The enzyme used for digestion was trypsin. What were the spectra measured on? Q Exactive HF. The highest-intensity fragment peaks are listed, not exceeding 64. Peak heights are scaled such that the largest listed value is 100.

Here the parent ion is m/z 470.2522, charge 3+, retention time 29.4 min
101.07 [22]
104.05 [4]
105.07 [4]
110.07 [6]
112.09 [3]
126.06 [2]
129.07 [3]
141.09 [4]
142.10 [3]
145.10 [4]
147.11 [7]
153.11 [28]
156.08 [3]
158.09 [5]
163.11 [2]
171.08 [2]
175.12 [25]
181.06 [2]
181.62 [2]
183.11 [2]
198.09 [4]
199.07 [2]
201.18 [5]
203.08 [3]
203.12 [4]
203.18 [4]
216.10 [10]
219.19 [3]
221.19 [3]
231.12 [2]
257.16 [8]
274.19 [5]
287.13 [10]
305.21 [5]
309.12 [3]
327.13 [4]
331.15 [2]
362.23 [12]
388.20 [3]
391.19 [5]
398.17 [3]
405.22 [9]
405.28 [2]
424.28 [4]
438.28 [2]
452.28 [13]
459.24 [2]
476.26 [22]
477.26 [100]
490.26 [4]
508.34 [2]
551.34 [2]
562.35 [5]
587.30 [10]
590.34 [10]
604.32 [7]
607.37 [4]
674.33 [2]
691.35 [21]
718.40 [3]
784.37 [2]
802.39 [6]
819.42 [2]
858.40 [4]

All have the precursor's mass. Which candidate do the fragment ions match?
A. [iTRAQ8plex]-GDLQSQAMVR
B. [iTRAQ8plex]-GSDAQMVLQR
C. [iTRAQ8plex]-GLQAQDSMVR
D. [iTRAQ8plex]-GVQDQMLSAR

A fits best. Match counts for b and y ions: 12 for A, 2 for B, 5 for C and 2 for D.

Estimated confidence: secure
Peak labels:
- immonium Q, 101.07
- immonium M, 104.05
- immonium R-17, 112.09
- y1-17, 158.09
- y1, 175.12
- QS-18 internal, 198.09
- AM internal, 203.08
- y3^2, 203.12
- QS internal, 216.10
- MV internal, 231.12
- y2-17, 257.16
- y2, 274.19
- SQA internal, 287.13
- b1, 362.23
- y3-17, 388.20
- y3, 405.22
- y4-17, 459.24
- y4, 476.26
- b2, 477.26
- a3, 562.35
- y5-17, 587.30
- b3, 590.34
- y5, 604.32
- y6-17, 674.33
- y6, 691.35
- b4, 718.40
- y7-17, 802.39
- y7, 819.42